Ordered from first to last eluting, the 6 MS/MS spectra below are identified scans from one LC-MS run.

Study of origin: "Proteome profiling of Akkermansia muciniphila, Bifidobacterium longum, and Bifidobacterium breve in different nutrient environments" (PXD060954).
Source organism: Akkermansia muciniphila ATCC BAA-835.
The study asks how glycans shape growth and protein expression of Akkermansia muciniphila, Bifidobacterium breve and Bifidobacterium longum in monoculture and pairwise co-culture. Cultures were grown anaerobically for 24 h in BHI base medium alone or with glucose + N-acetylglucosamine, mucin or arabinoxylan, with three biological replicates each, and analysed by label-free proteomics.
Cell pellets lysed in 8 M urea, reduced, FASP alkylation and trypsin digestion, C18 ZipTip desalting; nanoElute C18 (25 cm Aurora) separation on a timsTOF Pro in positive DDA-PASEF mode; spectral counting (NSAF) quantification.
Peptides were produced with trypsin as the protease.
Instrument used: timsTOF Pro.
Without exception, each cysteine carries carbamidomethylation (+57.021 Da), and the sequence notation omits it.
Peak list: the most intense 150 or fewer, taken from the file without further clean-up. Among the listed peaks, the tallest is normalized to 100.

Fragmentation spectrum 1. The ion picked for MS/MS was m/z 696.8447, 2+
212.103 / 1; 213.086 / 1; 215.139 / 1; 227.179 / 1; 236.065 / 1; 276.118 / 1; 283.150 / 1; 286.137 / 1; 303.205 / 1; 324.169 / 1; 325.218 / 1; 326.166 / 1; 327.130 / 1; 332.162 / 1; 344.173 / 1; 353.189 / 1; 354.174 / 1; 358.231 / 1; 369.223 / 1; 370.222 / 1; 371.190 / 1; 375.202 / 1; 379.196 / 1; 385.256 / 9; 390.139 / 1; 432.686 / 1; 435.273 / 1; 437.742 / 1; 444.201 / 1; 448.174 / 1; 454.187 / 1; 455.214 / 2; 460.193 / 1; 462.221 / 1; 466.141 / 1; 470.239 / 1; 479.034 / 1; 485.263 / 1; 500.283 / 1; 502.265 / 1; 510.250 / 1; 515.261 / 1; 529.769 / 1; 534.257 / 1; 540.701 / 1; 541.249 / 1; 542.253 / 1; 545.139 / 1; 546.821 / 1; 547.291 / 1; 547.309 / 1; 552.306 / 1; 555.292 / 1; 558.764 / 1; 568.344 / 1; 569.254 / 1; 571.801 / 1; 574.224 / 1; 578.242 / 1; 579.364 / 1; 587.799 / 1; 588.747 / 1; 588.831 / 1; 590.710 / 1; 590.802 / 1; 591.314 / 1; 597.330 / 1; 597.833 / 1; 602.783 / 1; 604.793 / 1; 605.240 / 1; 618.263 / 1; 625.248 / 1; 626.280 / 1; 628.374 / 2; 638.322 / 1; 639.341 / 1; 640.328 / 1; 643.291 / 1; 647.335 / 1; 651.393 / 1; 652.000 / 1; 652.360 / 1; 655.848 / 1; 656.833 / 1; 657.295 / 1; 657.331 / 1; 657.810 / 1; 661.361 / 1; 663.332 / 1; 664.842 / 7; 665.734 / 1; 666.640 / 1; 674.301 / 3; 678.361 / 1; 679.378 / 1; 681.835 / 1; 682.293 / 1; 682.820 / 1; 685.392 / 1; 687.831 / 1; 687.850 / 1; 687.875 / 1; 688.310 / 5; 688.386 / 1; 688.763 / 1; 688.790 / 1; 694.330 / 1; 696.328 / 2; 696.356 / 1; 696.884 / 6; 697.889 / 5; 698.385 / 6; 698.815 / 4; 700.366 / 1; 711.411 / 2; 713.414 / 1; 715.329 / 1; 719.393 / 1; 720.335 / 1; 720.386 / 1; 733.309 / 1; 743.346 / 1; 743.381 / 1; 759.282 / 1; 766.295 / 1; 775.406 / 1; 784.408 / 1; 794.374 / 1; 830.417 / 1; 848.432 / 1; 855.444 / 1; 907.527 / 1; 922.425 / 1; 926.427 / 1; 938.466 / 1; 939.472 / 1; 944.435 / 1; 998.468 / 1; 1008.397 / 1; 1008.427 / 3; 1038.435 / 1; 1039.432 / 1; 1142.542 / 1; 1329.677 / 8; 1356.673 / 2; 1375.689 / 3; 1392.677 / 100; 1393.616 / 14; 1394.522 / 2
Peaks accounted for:
213.086 → b2
326.166 → b3
379.196 → y6-H2O^2
385.256 → y3
455.214 → b4
500.283 → y4
502.265 → y8-CH4SO^2
534.257 → y8^2
590.802 → y9^2
618.263 → b5
628.374 → y5
664.842 → precursor-CH4SO^2
687.831 → precursor-H2O^2
711.411 → y6-CH4SO
775.406 → y6
938.466 → y7
944.435 → b8-CH4SO
1008.427 → b8
1392.677 → precursor
Likeliest peptide: [Gln->pyro-Glu]-QTLEYM[Oxidation]KDPIR (0.90)
Precursor mass error: -0.5 ppm
Cleavages seen: 7 of 10

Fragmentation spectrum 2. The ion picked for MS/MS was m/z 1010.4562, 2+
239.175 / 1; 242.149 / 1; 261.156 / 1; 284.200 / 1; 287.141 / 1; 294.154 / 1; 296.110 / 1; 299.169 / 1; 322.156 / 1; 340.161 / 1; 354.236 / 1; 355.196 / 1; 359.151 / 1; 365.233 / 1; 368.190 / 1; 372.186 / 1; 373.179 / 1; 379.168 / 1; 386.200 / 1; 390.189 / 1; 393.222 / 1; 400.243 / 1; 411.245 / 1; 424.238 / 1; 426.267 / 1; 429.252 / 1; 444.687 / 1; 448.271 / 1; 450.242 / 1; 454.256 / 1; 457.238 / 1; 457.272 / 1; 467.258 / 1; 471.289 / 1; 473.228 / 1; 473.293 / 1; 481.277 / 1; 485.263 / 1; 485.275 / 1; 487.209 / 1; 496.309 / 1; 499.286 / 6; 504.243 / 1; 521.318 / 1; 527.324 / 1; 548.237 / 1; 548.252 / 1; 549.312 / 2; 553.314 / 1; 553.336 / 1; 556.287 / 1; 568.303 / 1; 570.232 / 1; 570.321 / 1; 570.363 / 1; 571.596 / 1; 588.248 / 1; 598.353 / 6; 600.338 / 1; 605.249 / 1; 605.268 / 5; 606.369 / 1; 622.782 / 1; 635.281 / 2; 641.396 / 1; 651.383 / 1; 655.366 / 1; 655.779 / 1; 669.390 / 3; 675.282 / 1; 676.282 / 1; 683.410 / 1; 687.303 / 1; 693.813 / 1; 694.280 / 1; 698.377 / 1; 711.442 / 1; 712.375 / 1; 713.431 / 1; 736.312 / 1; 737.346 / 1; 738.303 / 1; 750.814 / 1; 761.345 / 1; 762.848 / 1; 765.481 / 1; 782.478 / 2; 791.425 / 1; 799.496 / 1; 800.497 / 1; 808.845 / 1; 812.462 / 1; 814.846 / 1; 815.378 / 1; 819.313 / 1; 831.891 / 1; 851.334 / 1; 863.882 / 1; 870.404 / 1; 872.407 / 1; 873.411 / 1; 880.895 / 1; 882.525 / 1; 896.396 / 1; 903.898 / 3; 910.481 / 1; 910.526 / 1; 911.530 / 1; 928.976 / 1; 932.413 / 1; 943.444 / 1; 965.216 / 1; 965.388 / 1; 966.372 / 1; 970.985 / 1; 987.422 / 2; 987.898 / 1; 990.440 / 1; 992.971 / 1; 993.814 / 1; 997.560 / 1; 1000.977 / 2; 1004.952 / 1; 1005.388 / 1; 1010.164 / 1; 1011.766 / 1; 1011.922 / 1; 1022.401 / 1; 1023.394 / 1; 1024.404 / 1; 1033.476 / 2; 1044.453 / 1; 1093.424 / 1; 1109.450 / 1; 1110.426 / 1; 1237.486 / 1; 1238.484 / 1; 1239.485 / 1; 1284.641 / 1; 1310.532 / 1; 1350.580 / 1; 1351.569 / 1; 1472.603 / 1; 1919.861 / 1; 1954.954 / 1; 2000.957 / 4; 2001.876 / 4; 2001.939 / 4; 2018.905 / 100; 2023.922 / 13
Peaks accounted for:
261.156 → y2
294.154 → b3
372.186 → y3-H2O
393.222 → b4
450.242 → b5
487.209 → y4-NH3
504.243 → y4
521.318 → a6
549.312 → b6
635.281 → y5
712.375 → b7
863.882 → y15^2
872.407 → b8
932.413 → y16^2
987.422 → b9
1033.476 → y9
1044.453 → b10
Likeliest peptide: VGHVGVYCDGPMLMNENK (0.90)
Precursor mass error: -1.7 ppm
Cleavages seen: 12 of 17
Looks chimeric with: LVSGAAVALQSGNDMGPEM[Oxidation]R [z=2] - y2 322.156, b6 499.286, b7 598.353, y5 605.268, b8 669.390, y6 736.312, b9 782.478, y7 851.334, b10 910.526, b11 997.560, y9 1022.401, y11 1237.486, y12 1350.580

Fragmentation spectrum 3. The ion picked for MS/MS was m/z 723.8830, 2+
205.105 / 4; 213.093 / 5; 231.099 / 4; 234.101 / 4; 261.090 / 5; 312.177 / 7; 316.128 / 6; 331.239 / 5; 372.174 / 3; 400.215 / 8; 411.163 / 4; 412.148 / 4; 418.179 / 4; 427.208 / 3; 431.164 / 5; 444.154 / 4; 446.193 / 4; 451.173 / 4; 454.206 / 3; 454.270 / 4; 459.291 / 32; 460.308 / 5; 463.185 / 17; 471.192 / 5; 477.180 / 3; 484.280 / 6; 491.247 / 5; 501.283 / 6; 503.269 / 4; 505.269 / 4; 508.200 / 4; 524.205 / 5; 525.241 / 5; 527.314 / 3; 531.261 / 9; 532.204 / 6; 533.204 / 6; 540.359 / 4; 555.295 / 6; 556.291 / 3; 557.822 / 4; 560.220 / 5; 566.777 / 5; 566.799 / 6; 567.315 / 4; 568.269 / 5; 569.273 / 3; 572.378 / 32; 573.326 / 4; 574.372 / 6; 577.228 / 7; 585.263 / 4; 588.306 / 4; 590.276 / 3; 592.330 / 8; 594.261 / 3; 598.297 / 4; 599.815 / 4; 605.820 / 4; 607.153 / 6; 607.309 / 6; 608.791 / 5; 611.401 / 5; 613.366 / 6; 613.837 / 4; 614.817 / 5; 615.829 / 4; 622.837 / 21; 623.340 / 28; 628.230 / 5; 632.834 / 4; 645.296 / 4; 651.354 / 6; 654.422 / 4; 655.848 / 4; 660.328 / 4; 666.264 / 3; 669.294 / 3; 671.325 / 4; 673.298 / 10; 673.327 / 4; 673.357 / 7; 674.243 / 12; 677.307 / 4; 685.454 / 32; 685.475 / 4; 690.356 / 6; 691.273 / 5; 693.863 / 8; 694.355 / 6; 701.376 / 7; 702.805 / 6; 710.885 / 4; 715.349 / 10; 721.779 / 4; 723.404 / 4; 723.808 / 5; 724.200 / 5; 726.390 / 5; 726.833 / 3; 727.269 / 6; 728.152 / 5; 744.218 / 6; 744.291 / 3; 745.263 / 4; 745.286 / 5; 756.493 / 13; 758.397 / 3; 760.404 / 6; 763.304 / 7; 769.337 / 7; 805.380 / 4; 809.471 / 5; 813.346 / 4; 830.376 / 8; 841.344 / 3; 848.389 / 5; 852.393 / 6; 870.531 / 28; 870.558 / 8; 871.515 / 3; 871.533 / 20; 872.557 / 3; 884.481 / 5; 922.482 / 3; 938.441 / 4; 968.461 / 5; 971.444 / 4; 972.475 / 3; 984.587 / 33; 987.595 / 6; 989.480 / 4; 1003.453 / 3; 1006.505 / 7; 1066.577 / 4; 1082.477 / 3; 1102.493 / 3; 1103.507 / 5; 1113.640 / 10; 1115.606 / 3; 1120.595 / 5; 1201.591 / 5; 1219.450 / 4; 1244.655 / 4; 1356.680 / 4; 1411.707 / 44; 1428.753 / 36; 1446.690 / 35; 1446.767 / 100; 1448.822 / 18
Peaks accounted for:
316.128 → b3-H2O
331.239 → y3
459.291 → y4
463.185 → b4
484.280 → y9-NH3^2
572.378 → y5
577.228 → b5
613.837 → y11-H2O^2
622.837 → y11^2
623.340 → y11^2 iso1
673.357 → y12^2
674.243 → b6-NH3
685.454 → y6
691.273 → b6
744.291 → b7-H2O
745.286 → b7-NH3
756.493 → y7
870.531 → y8
871.533 → y8 iso1
971.444 → b9-NH3
984.587 → y9
1113.640 → y10
1244.655 → y11
1446.767 → precursor
Likeliest peptide: TTMENNALIQALK (0.99)
Precursor mass error: -2.3 ppm
Cleavages seen: 10 of 12

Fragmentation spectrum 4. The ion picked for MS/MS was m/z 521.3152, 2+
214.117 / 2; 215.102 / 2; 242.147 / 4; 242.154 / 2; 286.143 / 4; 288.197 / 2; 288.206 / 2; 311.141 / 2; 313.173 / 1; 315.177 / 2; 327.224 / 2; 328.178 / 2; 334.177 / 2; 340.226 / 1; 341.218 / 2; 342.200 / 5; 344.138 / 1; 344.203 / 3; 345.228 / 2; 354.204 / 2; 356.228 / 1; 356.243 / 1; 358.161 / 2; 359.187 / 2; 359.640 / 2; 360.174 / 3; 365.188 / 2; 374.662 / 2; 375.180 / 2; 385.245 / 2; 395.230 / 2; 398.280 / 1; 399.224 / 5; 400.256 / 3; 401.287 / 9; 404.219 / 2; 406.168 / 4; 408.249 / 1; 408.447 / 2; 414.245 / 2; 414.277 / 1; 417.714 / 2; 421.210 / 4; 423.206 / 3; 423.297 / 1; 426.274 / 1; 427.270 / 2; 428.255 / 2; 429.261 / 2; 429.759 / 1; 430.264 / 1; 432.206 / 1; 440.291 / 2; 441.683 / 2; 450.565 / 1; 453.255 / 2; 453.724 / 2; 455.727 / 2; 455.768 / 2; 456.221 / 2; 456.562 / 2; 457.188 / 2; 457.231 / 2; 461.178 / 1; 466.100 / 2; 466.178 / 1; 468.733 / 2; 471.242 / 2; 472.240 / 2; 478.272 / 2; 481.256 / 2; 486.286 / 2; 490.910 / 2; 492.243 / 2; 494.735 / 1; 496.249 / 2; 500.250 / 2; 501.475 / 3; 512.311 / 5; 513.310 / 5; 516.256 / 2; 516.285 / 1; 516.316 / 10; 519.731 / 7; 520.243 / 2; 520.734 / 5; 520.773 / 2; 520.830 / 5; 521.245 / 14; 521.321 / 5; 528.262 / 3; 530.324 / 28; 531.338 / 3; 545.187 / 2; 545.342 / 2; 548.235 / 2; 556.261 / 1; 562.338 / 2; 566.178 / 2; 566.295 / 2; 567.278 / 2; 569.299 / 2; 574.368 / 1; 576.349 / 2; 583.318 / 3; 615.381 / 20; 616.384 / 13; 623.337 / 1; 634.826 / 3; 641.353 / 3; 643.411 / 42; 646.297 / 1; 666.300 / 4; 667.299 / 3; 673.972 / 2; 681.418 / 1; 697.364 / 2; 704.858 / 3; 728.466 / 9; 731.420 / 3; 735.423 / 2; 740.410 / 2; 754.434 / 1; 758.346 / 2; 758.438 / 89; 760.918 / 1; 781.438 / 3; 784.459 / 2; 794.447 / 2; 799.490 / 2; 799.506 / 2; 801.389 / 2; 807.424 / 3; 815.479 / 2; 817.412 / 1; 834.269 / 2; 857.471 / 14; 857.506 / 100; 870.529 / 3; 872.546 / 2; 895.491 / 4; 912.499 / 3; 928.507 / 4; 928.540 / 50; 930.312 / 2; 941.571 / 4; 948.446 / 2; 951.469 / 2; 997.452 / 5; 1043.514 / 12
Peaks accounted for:
215.102 → internal-VD
288.206 → y2
358.161 → internal-DLE
399.224 → b4
401.287 → y3
429.261 → y7^2
429.759 → y7^2 iso1
430.264 → y7^2 iso2
455.768 → y8-H2O^2
457.231 → internal-VDLE
471.242 → internal-DLEI
512.311 → b5
513.310 → y4-NH3
521.321 → precursor^2
530.324 → y4
623.337 → b6-H2O
641.353 → b6
643.411 → y5
754.434 → b7
758.438 → y6
857.506 → y7
928.540 → y8
Likeliest peptide: IAVDLEIIR (0.99)
Precursor mass error: -6.9 ppm
Cleavages seen: 7 of 8
Looks chimeric with: VAAALVLLDR [z=2] - b5 426.274, y4 516.316, y5 615.381, y6 728.466, y7 799.506

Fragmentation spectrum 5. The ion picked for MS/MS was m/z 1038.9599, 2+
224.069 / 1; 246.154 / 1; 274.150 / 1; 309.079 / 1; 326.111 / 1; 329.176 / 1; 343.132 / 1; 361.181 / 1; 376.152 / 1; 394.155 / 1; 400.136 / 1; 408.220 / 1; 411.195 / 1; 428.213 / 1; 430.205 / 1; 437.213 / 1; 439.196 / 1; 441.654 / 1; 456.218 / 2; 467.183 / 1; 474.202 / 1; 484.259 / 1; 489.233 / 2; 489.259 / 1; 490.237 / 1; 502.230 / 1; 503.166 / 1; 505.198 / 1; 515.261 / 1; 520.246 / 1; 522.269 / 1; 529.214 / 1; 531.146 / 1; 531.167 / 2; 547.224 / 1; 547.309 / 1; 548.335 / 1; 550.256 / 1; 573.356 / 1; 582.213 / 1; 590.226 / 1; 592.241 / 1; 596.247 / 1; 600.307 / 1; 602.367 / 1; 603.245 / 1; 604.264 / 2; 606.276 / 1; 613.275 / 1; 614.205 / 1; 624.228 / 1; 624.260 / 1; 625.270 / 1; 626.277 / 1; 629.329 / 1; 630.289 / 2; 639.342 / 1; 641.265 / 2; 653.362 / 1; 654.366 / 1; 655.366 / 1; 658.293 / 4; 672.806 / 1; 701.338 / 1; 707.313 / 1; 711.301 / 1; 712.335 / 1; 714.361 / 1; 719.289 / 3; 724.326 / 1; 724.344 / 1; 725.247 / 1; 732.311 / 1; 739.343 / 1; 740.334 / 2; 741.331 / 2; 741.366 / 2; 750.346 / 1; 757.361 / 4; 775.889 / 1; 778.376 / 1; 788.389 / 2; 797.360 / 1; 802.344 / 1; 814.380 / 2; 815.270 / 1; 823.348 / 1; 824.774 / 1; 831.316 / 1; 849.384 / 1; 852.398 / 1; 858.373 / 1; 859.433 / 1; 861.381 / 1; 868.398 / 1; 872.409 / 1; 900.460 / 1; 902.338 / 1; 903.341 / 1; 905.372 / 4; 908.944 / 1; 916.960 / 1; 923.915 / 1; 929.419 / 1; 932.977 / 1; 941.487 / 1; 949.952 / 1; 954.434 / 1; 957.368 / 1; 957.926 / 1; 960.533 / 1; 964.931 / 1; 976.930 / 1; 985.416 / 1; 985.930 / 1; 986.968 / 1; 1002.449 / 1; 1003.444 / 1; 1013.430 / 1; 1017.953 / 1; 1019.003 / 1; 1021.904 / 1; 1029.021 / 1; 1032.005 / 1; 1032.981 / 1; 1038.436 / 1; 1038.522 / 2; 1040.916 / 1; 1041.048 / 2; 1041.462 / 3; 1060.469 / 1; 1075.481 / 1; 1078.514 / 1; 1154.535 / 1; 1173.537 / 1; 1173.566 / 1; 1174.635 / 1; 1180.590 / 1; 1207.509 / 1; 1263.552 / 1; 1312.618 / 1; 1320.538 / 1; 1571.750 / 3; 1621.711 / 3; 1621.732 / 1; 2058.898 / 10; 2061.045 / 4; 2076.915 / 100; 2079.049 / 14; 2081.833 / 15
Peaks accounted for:
246.154 → y2
326.111 → b4-NH3
343.132 → b4
361.181 → y3
439.196 → b5-NH3
456.218 → b5
489.233 → y4
604.264 → y5
641.265 → b6-NH3
658.293 → b6
719.289 → y6
739.343 → b7-H2O
740.334 → b7-NH3
757.361 → b7
797.360 → b8-NH3
802.344 → y14-H2O^2
814.380 → b8
905.372 → y7
985.416 → b10-NH3
1002.449 → b10
1003.444 → b10 iso1
1041.462 → b11-H2O
1075.481 → y9
1154.535 → b12-H2O
1263.552 → y11
1320.538 → y12
1621.711 → y14
2076.915 → precursor
Likeliest peptide: GNGNIW[Oxidation]VGGMGIWDDQDAR (0.99)
Precursor mass error: -3.2 ppm
Cleavages seen: 12 of 18

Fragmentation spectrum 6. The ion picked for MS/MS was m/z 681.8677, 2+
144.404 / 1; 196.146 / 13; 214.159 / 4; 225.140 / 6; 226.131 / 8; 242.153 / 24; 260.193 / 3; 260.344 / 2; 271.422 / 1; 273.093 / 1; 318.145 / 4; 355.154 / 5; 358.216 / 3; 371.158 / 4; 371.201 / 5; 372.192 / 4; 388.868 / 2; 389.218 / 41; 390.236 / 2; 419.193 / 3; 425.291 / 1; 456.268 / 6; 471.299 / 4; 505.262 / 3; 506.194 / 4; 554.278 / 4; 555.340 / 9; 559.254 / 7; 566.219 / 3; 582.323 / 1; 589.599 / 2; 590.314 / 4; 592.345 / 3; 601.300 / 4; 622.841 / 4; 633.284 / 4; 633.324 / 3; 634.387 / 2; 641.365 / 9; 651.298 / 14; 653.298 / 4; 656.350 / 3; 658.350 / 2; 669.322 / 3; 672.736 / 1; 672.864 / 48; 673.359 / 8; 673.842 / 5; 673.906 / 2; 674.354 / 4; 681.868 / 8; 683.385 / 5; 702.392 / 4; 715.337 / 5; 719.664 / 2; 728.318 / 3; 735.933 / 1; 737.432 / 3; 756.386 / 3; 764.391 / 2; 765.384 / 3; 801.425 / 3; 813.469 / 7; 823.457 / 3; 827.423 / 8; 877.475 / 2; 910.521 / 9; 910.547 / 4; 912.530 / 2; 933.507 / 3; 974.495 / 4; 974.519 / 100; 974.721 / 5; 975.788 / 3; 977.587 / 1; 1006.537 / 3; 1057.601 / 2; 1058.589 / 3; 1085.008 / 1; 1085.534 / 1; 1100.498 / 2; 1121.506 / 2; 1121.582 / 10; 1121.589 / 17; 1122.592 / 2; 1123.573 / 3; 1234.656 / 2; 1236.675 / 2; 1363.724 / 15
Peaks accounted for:
214.159 → a2
242.153 → b2
260.193 → y2
371.201 → b3-H2O
372.192 → b3-NH3
389.218 → b3
471.299 → internal-LFPL
582.323 → b5-NH3
633.284 → y5-H2O
651.298 → y5
672.864 → precursor-H2O^2
673.359 → precursor-H2O^2 iso1
681.868 → precursor^2
764.391 → y6
813.469 → y7-CH4SO
877.475 → y7
910.521 → y8-CH4SO
974.519 → y8
1085.534 → b9-H2O
1121.589 → y9
1122.592 → y9 iso1
1234.656 → y10
Likeliest peptide: QLFPLLM[Oxidation]EDLK (0.99)
Precursor mass error: -4.1 ppm
Cleavages seen: 7 of 10